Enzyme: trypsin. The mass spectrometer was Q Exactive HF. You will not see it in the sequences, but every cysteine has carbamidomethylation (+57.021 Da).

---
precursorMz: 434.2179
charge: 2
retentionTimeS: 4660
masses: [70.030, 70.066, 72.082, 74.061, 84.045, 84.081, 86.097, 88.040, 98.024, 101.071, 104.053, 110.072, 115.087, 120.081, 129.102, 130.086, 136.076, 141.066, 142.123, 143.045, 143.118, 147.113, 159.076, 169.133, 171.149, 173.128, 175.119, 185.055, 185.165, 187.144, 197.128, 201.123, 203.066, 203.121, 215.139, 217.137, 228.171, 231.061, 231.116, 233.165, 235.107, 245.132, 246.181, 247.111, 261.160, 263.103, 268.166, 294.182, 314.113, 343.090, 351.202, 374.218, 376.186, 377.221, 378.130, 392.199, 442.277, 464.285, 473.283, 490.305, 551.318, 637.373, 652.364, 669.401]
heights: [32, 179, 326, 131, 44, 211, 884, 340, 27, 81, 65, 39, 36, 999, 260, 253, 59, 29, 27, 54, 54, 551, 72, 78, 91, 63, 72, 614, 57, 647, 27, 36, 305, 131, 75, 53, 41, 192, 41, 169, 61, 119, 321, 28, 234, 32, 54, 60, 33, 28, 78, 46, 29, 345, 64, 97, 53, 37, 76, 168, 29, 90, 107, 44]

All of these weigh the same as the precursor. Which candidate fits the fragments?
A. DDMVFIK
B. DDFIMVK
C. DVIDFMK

Which one? B, DDFIMVK. b and y ions matched in the spectrum: 3 for A, 7 for B and 1 for C.

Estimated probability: 98%
Fragment ions: y1 at 147.113; y2 at 246.181; y3 at 377.221; y4 at 490.305; y5 at 637.373; b2 at 231.061; b3 at 378.130; y1-H2O at 129.102; y1-NH3 at 130.086; y2-H2O at 228.171; y4-NH3 at 473.283; a1 at 88.040; a2 at 203.066; internal MV-CO at 203.121; internal IM-CO at 217.137; internal MV at 231.116; internal FI-CO at 233.165; internal DF-CO at 235.107; internal IM at 245.132; internal FI at 261.160; internal DF at 263.103; internal DFI at 376.186; internal FIM at 392.199; V immonium at 72.082; K-NH3 immonium at 84.081; L/I immonium at 86.097; M immonium at 104.053; F immonium at 120.081